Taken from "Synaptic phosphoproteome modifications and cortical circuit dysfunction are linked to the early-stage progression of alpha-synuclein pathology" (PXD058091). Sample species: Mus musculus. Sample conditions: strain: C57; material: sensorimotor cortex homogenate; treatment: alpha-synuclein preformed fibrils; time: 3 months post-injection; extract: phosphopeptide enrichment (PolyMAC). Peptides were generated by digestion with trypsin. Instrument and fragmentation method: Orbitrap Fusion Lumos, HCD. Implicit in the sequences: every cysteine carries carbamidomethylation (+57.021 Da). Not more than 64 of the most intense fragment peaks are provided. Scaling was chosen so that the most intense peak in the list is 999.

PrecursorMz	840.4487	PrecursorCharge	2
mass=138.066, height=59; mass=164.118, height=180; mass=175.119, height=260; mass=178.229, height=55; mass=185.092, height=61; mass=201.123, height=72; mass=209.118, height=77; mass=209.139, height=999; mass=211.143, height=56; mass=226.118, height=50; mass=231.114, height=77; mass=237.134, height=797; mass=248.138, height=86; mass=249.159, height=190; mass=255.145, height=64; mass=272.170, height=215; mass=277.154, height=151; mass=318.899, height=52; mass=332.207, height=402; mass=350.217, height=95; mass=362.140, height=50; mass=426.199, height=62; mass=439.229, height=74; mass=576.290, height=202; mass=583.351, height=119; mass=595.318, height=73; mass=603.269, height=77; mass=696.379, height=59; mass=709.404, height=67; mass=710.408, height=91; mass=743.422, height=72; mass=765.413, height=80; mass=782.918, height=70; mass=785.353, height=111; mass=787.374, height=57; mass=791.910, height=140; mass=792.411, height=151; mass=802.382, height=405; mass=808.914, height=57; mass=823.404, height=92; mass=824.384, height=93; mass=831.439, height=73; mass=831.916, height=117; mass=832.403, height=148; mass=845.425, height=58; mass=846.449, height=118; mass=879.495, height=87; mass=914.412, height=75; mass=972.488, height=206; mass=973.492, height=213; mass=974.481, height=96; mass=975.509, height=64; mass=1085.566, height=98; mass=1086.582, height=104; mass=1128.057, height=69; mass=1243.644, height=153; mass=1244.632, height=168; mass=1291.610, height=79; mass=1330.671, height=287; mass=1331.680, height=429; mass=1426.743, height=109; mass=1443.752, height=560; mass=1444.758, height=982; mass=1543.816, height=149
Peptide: HVLSGTLGIPEHTYR (99%)
Mods: none
Theoretical neutral mass: 1678.8791 Da
Error: +2.2 ppm
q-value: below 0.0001
From protein: Thy-1 membrane glycoprotein (Thy1, P01831)
Organism: Mus musculus
Neutral mass: 1678.883 Da
Order not fixed by the main ion series: H1-V2, G5-T6, G8-I9, P10-E11, T13-Y14
Fragment matches:
mass=138.066, height=59 = unknown; mass=164.118, height=180 = unknown; mass=175.119, height=260 = y(1); mass=178.229, height=55 = unknown; mass=185.092, height=61 = unknown; mass=201.123, height=72 = int(LS); mass=209.118, height=77 = unknown; mass=209.139, height=999 = a(2); mass=211.143, height=56 = int(IP); mass=226.118, height=50 = unknown; mass=231.114, height=77 = unknown; mass=237.134, height=797 = b(2); mass=248.138, height=86 = unknown; mass=249.159, height=190 = unknown; mass=255.145, height=64 = unknown; mass=272.170, height=215 = unknown; mass=277.154, height=151 = unknown; mass=318.899, height=52 = unknown; mass=332.207, height=402 = b(3)-H2O; mass=350.217, height=95 = b(3); mass=362.140, height=50 = unknown; mass=426.199, height=62 = unknown; mass=439.229, height=74 = y(3); mass=576.290, height=202 = y(4); mass=583.351, height=119 = unknown; mass=595.318, height=73 = b(6); mass=603.269, height=77 = unknown; mass=696.379, height=59 = unknown; mass=709.404, height=67 = unknown; mass=710.408, height=91 = unknown; mass=743.422, height=72 = unknown; mass=765.413, height=80 = unknown; mass=782.918, height=70 = unknown; mass=785.353, height=111 = y(6)-NH3; mass=787.374, height=57 = unknown; mass=791.910, height=140 = unknown; mass=792.411, height=151 = unknown; mass=802.382, height=405 = y(6); mass=808.914, height=57 = unknown; mass=823.404, height=92 = unknown; mass=824.384, height=93 = unknown; mass=831.439, height=73 = precursor-H2O^2+; mass=831.916, height=117 = unknown; mass=832.403, height=148 = unknown; mass=845.425, height=58 = unknown; mass=846.449, height=118 = unknown; mass=879.495, height=87 = unknown; mass=914.412, height=75 = unknown; mass=972.488, height=206 = y(8); mass=973.492, height=213 = y(8) 13C; mass=974.481, height=96 = unknown; mass=975.509, height=64 = unknown; mass=1085.566, height=98 = y(9); mass=1086.582, height=104 = b(11)-H2O; mass=1128.057, height=69 = unknown; mass=1243.644, height=153 = y(11); mass=1244.632, height=168 = unknown; mass=1291.610, height=79 = unknown; mass=1330.671, height=287 = y(12); mass=1331.680, height=429 = y(12) 13C; mass=1426.743, height=109 = unknown; mass=1443.752, height=560 = y(13); mass=1444.758, height=982 = y(13) 13C; mass=1543.816, height=149 = unknown